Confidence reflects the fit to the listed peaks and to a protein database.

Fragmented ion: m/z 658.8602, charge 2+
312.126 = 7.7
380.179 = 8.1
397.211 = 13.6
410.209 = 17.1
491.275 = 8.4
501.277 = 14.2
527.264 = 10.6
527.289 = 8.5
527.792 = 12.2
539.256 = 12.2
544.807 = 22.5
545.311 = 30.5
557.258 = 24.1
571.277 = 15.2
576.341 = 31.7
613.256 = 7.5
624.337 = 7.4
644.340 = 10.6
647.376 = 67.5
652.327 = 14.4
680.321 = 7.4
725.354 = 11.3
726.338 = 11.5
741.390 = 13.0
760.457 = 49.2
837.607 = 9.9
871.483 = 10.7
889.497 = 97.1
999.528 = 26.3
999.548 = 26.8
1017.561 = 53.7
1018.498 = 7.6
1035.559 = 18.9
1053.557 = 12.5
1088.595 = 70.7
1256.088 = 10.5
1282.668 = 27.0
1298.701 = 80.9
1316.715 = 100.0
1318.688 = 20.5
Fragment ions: 576.341 (y5), 647.376 (y6 +A), 760.457 (y7 +L), 889.497 (y8 +E), 1017.561 (y9 +Q), 1088.595 (y10 +A), 544.807 (y10(2+)), 557.258 (b5), 741.390 (b7 +LA), 871.483 (y8-H2O), 999.548 (y9-H2O), 410.209 (b4-H2O), 539.256 (b5-H2O), 652.327 (b6-H2O), 1316.715 (prec), 545.311 (y10(2+) isotope)
First choice: EVAQELAETAKK
Est. probability: 99%
Formula: C56H97N15O21
Share of listed intensity explained: 64%
Bond coverage: 6 of 11
Protein: Fructose-bisphosphate aldolase 2 (ALDO2, P49577)
Protein positions: 17-28

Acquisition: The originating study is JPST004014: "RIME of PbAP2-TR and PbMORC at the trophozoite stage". The specimen is from Plasmodium berghei. Sample conditions: material: parasites from infected mouse whole blood; time: 12 h post infection (trophozoite stage); extract: anti-GFP chromatin immunoprecipitation (RIME). Proteolysis: trypsin.